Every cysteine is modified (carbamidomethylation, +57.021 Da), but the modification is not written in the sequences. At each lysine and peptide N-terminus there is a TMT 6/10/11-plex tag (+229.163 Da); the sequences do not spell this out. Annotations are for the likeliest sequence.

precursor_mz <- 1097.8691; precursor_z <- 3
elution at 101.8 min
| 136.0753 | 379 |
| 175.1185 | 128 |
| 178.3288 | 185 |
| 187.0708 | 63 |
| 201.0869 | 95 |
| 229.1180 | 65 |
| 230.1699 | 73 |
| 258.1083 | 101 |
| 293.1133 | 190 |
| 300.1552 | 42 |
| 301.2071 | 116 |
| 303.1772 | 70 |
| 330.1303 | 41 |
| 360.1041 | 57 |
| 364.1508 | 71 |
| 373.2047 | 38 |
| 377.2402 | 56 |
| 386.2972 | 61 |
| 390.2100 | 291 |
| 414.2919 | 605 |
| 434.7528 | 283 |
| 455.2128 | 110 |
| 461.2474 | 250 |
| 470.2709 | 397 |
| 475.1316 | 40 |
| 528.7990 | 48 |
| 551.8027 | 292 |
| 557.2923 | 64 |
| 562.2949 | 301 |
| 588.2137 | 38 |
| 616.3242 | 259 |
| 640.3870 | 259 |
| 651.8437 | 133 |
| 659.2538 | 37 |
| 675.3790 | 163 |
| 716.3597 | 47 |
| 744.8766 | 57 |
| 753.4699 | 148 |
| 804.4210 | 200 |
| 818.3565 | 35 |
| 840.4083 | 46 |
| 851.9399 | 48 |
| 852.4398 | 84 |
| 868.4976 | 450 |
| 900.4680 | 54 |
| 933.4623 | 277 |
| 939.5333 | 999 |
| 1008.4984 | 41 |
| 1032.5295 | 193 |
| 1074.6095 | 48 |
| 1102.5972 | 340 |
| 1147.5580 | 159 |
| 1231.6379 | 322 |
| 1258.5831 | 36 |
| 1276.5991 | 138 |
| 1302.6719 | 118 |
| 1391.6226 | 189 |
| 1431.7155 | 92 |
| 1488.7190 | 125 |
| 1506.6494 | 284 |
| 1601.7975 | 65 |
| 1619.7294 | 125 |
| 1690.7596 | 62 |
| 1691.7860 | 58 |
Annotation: y(1) 175.1185, y(2) 303.1772, y(3) 390.2100, y(4) 461.2474, y(5) 562.2949, y(6) 675.3790, y(7) 804.4210, y(8) 933.4623, y(9) 1032.5295, y(10) 1147.5580, y(11) 1276.5991, y(12) 1391.6226, y(13) 1506.6494, y(14) 1619.7294, y(15) 1690.7596, b(1) 301.2071, b(2) 414.2919, b(4) 640.3870, b(5) 753.4699, b(6) 868.4976, b(7) 939.5333, b(8) 1102.5972, b(9) 1231.6379, b(10) 1302.6719, b(11) 1431.7155, y(11)-H2O 1258.5831, a(2) 386.2972, internal DA 187.0708, internal EA 201.0869, internal LD 229.1180, internal AEG 258.1083, internal YE 293.1133, internal LDA 300.1552, internal EAE 330.1303, internal DDE 360.1041, internal AYE 364.1508, internal LTAS 373.2047, internal PELD 455.2128, internal DDED 475.1316, Imm-Y 136.0753, whole tag 230.1699
Best candidate: AIPELDAYEAEGLALDDEDVEELTASQR
Est. probability: 99%
Not ruled out: none
PTMs: only the fixed ones
Monoisotopic mass: 3290.5881 Da
Intensity explained: 76%
Cleavages seen: 25 of 27
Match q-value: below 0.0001
Protein: DNA replication licensing factor MCM2 (MCM2, P49736)
Position in protein: 83-110
Neutral mass: 3290.585 Da
Stretches of unproven order: P3-E4, G12-L13

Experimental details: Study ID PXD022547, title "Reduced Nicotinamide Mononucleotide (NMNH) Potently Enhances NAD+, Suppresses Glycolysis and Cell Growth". Biological source: Homo sapiens. Sample conditions: material: cultured cells. The protease used was trypsin. Measured on Orbitrap Fusion Lumos (HCD).